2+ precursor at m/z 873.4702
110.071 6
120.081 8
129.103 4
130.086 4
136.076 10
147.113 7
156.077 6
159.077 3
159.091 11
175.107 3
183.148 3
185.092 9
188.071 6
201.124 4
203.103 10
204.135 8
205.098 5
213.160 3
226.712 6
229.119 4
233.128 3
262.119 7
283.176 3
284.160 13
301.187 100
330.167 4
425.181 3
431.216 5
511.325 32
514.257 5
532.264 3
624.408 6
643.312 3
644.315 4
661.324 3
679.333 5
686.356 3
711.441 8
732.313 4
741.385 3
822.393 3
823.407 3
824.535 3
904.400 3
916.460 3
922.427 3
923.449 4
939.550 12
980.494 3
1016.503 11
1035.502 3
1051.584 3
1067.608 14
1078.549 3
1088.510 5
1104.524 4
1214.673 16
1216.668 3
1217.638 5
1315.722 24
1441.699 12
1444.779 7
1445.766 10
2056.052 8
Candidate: TTVETFQDLSLPIPGK
Assignment confidence: 99%
Chemical formula: C79H128N18O26; Calculated monoisotopic mass: 1744.9247 Da; Precursor mass error: +0.6 ppm; Backbone bonds with an ion: 13 of 15; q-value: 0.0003; Source protein: Ubiquitin carboxyl-terminal hydrolase 20 (USP20, Q9Y2K6); Taxon: Homo sapiens; Precursor neutral mass: 1744.926 Da; Peptide ends: one end was not made by the enzyme
What each peak is:
110.071 6 unknown
120.081 8 immonium F
129.103 4 y1-H2O
130.086 4 y1-NH3
136.076 10 unknown
147.113 7 y1
156.077 6 unknown
159.077 3 unknown
159.091 11 unknown
175.107 3 a2
183.148 3 unknown
185.092 9 b2-H2O
188.071 6 unknown
201.124 4 int TV
203.103 10 b2
204.135 8 y2
205.098 5 unknown
213.160 3 unknown
226.712 6 unknown
229.119 4 int VE
233.128 3 unknown
262.119 7 unknown
283.176 3 y3-H2O
284.160 13 b3-H2O
301.187 100 y3
330.167 4 int TVE
425.181 3 unknown
431.216 5 b4
511.325 32 y5
514.257 5 b5-H2O
532.264 3 b5
624.408 6 y6
643.312 3 unknown
644.315 4 unknown
661.324 3 b6-H2O
679.333 5 b6
686.356 3 unknown
711.441 8 y7
732.313 4 unknown
741.385 3 unknown
822.393 3 unknown
823.407 3 unknown
824.535 3 y8
904.400 3 b8-H2O
916.460 3 unknown
922.427 3 b8
923.449 4 unknown
939.550 12 y9
980.494 3 unknown
1016.503 11 unknown
1035.502 3 b9
1051.584 3 unknown
1067.608 14 y10
1078.549 3 unknown
1088.510 5 unknown
1104.524 4 b10-H2O
1214.673 16 y11
1216.668 3 unknown
1217.638 5 unknown
1315.722 24 y12
1441.699 12 unknown
1444.779 7 y13
1445.766 10 b13
2056.052 8 unknown

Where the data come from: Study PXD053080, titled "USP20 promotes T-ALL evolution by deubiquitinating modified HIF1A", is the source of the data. The sample was prepared from Homo sapiens. The peptides come from proteins digested with trypsin. Acquisition instrument: Orbitrap Exploris 480. These are deconvoluted peaks, so an ion of higher charge, the precursor included, can appear at its 1+ m/z.